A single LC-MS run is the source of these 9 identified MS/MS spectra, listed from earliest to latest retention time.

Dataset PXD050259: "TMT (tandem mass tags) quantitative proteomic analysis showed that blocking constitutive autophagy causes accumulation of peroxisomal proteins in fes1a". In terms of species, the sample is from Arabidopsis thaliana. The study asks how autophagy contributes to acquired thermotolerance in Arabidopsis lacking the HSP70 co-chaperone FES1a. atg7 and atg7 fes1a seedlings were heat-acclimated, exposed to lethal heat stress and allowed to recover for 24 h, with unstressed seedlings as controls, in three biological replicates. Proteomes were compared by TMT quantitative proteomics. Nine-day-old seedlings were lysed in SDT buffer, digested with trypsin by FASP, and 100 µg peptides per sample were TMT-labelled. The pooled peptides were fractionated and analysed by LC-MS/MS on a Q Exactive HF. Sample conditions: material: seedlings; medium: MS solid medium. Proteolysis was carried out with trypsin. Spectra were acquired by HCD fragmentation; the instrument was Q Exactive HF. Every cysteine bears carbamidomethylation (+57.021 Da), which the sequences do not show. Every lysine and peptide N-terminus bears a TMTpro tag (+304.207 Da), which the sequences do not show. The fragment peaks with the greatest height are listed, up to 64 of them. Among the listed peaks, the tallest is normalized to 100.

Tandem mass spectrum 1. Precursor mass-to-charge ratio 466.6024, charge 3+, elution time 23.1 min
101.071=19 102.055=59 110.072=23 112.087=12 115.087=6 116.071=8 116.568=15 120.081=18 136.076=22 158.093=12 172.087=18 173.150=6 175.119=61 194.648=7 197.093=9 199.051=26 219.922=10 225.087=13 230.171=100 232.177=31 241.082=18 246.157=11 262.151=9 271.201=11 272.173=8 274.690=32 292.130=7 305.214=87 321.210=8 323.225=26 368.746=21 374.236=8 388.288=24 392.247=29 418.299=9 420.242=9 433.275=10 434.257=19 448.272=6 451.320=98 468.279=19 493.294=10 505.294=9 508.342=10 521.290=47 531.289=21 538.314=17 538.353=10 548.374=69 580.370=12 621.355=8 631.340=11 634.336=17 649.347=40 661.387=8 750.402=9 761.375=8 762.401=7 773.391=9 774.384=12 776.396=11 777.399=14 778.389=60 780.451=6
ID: SEQEAPK as its M+1 isotope, confident, 99%
Elemental formula: C48[13C]14H103N11[15N]4O20
Explained intensity: 41%
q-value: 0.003
Stretches of unproven order: none
Marked peaks:
m/z 451.320: y1
m/z 548.374: y2
m/z 274.690: y2++
m/z 392.247: b1
m/z 521.290: b2
m/z 649.347: b3
m/z 778.389: b4
m/z 631.340: b3-H2O
m/z 493.294: a2
m/z 621.355: a3
m/z 101.071: immonium Q
m/z 102.055: immonium E
m/z 305.214: cleaved tag

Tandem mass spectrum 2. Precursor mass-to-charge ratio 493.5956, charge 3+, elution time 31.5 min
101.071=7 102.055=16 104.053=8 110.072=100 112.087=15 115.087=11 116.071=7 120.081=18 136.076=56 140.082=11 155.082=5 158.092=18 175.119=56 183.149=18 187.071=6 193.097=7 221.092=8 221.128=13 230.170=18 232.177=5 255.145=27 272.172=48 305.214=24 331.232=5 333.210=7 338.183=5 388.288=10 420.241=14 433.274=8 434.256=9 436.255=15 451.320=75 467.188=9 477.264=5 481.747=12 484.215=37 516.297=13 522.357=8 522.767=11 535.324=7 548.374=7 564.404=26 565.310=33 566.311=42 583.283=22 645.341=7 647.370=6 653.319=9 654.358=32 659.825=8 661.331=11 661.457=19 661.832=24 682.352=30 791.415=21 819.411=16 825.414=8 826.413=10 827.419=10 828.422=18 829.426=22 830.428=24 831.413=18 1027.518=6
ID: EGRGEELMPR as its M+1 isotope, confident, 99%
Elemental formula: C55[13C]7H105N17[15N]2O20S
Explained intensity: 22%
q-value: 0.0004
Stretches of unproven order: G2-E5, L7-M8
Marked peaks:
m/z 175.119: y1
m/z 272.172: y2
m/z 516.297: y4
m/z 645.341: y5
m/z 522.767: y9++
m/z 434.256: b1
m/z 481.747: b6++
m/z 158.092: y1-NH3
m/z 255.145: y2-NH3
m/z 102.055: immonium E
m/z 104.053: immonium M
m/z 112.087: immonium R-NH3
m/z 305.214: cleaved tag

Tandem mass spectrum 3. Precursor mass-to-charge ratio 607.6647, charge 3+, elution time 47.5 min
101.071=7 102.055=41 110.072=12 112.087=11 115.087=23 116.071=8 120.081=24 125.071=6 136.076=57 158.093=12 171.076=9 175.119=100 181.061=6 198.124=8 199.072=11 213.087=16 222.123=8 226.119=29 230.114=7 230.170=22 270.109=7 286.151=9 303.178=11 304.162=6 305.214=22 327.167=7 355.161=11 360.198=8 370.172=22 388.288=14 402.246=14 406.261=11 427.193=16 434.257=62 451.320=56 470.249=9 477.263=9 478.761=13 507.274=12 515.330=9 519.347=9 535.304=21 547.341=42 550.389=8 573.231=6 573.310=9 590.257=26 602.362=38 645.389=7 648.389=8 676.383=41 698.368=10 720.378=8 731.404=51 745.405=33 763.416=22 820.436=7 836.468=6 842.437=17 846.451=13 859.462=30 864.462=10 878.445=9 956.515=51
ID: EIESTPQESLVQR as its M+1 isotope, confident, 99%
Elemental formula: C71[13C]7H131N19[15N]2O28
Explained intensity: 62%
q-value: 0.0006
Stretches of unproven order: none
Marked peaks:
m/z 175.119: y1
m/z 303.178: y2
m/z 402.246: y3
m/z 515.330: y4
m/z 602.362: y5
m/z 731.404: y6
m/z 859.462: y7
m/z 956.515: y8
m/z 478.761: y8++
m/z 434.257: b1
m/z 547.341: b2
m/z 676.383: b3
m/z 763.416: b4
m/z 864.462: b5
m/z 158.093: y1-NH3
m/z 286.151: y2-NH3
m/z 842.437: y7-NH3
m/z 470.249: y8-NH3++
m/z 745.405: b4-H2O
m/z 846.451: b5-H2O
m/z 406.261: a1
m/z 519.347: a2
m/z 648.389: a3
m/z 836.468: a5
m/z 198.124: internal PQ-CO
m/z 226.119: internal PQ
m/z 327.167: internal TPQ
m/z 355.161: internal PQE
m/z 101.071: immonium Q
m/z 102.055: immonium E
m/z 112.087: immonium R-NH3
m/z 305.214: cleaved tag

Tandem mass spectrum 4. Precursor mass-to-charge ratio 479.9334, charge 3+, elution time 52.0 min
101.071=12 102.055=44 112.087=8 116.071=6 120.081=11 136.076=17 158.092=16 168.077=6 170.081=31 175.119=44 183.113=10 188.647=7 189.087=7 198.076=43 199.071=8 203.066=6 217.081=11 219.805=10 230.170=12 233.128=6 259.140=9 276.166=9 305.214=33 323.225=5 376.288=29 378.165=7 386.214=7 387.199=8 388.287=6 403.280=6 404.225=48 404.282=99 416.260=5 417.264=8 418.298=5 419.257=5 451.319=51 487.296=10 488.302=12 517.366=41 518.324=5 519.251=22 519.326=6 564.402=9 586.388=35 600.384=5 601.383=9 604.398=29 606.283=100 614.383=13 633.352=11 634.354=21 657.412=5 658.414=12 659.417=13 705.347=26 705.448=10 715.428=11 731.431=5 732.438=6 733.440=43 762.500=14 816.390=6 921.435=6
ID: VLSEVSDQTR, confident, 99%
Elemental formula: C54[13C]7H105N15[15N]2O22
Explained intensity: 63%
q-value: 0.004
Specificity: one end was not made by the enzyme
Stretches of unproven order: none
Marked peaks:
m/z 175.119: y1
m/z 276.166: y2
m/z 404.225: y3
m/z 519.251: y4
m/z 606.283: y5
m/z 705.347: y6
m/z 404.282: b1
m/z 517.366: b2
m/z 604.398: b3
m/z 733.440: b4
m/z 158.092: y1-NH3
m/z 259.140: y2-NH3
m/z 386.214: y3-H2O
m/z 387.199: y3-NH3
m/z 816.390: y7-H2O
m/z 586.388: b3-H2O
m/z 715.428: b4-H2O
m/z 376.288: a1
m/z 705.448: a4
m/z 189.087: internal SE-CO
m/z 199.071: internal SE-H2O
m/z 203.066: internal SD
m/z 217.081: internal SE
m/z 101.071: immonium Q
m/z 102.055: immonium E
m/z 112.087: immonium R-NH3
m/z 305.214: cleaved tag

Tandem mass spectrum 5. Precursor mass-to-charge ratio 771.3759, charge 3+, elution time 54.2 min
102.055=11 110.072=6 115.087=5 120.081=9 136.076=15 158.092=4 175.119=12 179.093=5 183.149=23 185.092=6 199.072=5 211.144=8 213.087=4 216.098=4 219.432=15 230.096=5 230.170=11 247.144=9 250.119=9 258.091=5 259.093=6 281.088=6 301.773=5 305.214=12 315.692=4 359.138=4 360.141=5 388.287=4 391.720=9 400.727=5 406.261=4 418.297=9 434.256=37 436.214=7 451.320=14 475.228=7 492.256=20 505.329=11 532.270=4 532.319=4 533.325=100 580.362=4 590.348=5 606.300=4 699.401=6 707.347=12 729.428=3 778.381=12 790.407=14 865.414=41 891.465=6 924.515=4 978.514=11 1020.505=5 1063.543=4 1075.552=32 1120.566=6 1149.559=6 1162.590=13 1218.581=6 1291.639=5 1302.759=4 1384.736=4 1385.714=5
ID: EVPCTEESPISATNPYGR as its M+1 isotope, confident, 99%
Elemental formula: C92[13C]7H156N24[15N]2O35S
Explained intensity: 69%
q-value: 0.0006
Stretches of unproven order: P3-C4, P15-G17
Marked peaks:
m/z 175.119: y1
m/z 492.256: y4
m/z 606.300: y5
m/z 707.347: y6
m/z 778.381: y7
m/z 865.414: y8
m/z 978.514: y9
m/z 1075.552: y10
m/z 1162.590: y11
m/z 1291.639: y12
m/z 434.256: b1
m/z 533.325: b2
m/z 790.407: b4
m/z 891.465: b5
m/z 1020.505: b6
m/z 158.092: y1-NH3
m/z 475.228: y4-NH3
m/z 406.261: a1
m/z 505.329: a2
m/z 183.149: internal PI-CO
m/z 185.092: internal SP
m/z 211.144: internal PI
m/z 216.098: internal TN
m/z 230.096: internal PC-CO
m/z 258.091: internal PC
m/z 259.093: internal EE
m/z 359.138: internal PCT
m/z 360.141: internal TEE
m/z 102.055: immonium E
m/z 136.076: immonium Y
m/z 305.214: cleaved tag

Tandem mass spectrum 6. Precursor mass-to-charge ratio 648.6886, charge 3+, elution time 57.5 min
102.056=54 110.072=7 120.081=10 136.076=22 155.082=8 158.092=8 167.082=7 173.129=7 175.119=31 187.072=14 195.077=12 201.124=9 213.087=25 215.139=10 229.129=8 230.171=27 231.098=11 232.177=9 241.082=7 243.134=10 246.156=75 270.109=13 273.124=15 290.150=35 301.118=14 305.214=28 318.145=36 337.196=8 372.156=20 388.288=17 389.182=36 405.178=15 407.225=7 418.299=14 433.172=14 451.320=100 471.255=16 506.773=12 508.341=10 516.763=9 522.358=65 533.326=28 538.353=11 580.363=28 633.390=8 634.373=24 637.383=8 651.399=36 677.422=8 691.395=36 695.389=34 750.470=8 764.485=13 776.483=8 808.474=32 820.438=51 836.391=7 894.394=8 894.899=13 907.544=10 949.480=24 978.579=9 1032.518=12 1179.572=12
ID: LDTGEETELEAK as its M+1 isotope, confident, 99%
Elemental formula: C71[13C]14H141N15[15N]4O31
Explained intensity: 39%
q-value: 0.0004
Stretches of unproven order: T7-E8
Marked peaks:
m/z 451.320: y1
m/z 522.358: y2
m/z 651.399: y3
m/z 764.485: y4
m/z 418.299: b1
m/z 533.326: b2
m/z 634.373: b3
m/z 691.395: b4
m/z 820.438: b5
m/z 949.480: b6
m/z 1179.572: b8
m/z 633.390: y3-H2O
m/z 1032.518: b7-H2O
m/z 102.056: immonium E
m/z 305.214: cleaved tag

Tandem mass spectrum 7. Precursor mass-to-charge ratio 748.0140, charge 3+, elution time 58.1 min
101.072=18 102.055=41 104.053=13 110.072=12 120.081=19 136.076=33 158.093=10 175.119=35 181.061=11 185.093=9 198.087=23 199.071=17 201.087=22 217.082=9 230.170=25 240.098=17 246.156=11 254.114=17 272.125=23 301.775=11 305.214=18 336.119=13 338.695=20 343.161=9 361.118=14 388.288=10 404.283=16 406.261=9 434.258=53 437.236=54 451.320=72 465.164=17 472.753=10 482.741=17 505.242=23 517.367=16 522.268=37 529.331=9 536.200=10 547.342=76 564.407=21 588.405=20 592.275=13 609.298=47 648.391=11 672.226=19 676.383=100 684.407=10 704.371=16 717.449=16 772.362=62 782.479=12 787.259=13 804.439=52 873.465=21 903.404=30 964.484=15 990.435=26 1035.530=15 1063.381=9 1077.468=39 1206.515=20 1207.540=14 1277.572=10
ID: ELEQCAESSMYSPSYR as its M+1 isotope, confident, 99%
Elemental formula: C88[13C]7H146N22[15N]2O34S2
Explained intensity: 59%
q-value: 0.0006
Stretches of unproven order: C5-A6, P13-Y15
Marked peaks:
m/z 175.119: y1
m/z 522.268: y4
m/z 609.298: y5
m/z 772.362: y6
m/z 903.404: y7
m/z 990.435: y8
m/z 1077.468: y9
m/z 1206.515: y10
m/z 434.258: b1
m/z 547.342: b2
m/z 676.383: b3
m/z 804.439: b4
m/z 158.093: y1-NH3
m/z 505.242: y4-NH3
m/z 592.275: y5-NH3
m/z 529.331: b2-H2O
m/z 406.261: a1
m/z 648.391: a3
m/z 185.093: internal SP
m/z 199.071: internal ES-H2O
m/z 201.087: internal AE
m/z 217.082: internal ES
m/z 254.114: internal SPS-H2O
m/z 272.125: internal SPS
m/z 361.118: internal CAE
m/z 101.072: immonium Q
m/z 102.055: immonium E
m/z 104.053: immonium M
m/z 136.076: immonium Y
m/z 305.214: cleaved tag

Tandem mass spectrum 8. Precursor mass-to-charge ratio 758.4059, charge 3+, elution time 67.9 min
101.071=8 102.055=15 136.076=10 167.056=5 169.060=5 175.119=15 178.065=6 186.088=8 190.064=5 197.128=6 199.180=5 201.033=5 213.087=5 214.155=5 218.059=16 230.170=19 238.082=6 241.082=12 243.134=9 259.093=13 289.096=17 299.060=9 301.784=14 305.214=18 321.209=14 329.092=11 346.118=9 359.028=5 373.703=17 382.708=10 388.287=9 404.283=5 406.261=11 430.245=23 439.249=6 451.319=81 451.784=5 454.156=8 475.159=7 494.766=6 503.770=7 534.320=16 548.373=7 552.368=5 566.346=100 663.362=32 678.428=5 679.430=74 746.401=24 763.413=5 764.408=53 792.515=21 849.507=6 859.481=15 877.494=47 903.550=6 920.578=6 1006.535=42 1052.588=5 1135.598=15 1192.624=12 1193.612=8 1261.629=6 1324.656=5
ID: TQETLEEGCQLIDK as its M+1 isotope, confident, 99%
Elemental formula: C84[13C]14H164N20[15N]4O34S
Explained intensity: 67%
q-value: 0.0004
Species: Arabidopsis thaliana
Stretches of unproven order: E7-C9
Marked peaks:
m/z 451.319: y1
m/z 566.346: y2
m/z 679.430: y3
m/z 792.515: y4
m/z 920.578: y5
m/z 406.261: b1
m/z 534.320: b2
m/z 663.362: b3
m/z 764.408: b4
m/z 877.494: b5
m/z 1006.535: b6
m/z 903.550: y5-NH3
m/z 451.784: y5-H2O++
m/z 746.401: b4-H2O
m/z 859.481: b5-H2O
m/z 190.064: internal GC-CO
m/z 218.059: internal GC
m/z 241.082: internal EE-H2O
m/z 243.134: internal LE
m/z 259.093: internal EE
m/z 289.096: internal CQ
m/z 346.118: internal GCQ
m/z 475.159: internal EGCQ
m/z 101.071: immonium Q
m/z 102.055: immonium E
m/z 305.214: cleaved tag

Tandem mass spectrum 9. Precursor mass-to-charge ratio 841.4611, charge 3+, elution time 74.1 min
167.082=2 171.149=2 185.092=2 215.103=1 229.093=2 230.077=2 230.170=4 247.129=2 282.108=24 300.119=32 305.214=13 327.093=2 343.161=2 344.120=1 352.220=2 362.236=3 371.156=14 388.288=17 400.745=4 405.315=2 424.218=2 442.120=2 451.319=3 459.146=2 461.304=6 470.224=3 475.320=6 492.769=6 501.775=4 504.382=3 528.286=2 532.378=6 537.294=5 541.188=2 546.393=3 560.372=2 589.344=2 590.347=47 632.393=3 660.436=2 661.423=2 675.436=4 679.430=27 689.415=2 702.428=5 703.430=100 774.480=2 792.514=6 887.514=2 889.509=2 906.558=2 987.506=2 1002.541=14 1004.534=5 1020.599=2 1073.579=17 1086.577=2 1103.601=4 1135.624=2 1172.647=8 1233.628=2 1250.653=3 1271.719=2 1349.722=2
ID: GIDLPSDAVVDDNNIKVE as its M+1 isotope, confident, 99%
Elemental formula: C97[13C]14H183N23[15N]4O38
Explained intensity: 80%
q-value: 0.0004
Species: Arabidopsis thaliana
Stretches of unproven order: P5-S6, V17-E18
Marked peaks:
m/z 247.129: y2
m/z 679.430: y3
m/z 792.514: y4
m/z 906.558: y5
m/z 1020.599: y6
m/z 1135.624: y7
m/z 1250.653: y8
m/z 1349.722: y9
m/z 362.236: b1
m/z 475.320: b2
m/z 590.347: b3
m/z 703.430: b4
m/z 887.514: b6
m/z 1002.541: b7
m/z 1073.579: b8
m/z 1172.647: b9
m/z 1271.719: b10
m/z 661.423: y3-H2O
m/z 1233.628: y8-NH3
m/z 675.436: a4
m/z 167.082: internal PS-H2O
m/z 185.092: internal PS
m/z 215.103: internal VD
m/z 229.093: internal NN
m/z 230.077: internal DN
m/z 282.108: internal PSD-H2O
m/z 300.119: internal PSD
m/z 344.120: internal DNN
m/z 371.156: internal PSDA
m/z 459.146: internal DDNN
m/z 470.224: internal PSDAV
m/z 504.382: internal KV-CO
m/z 532.378: internal KV
m/z 546.393: internal IK
m/z 660.436: internal NIK
m/z 774.480: internal NNIK
m/z 305.214: cleaved tag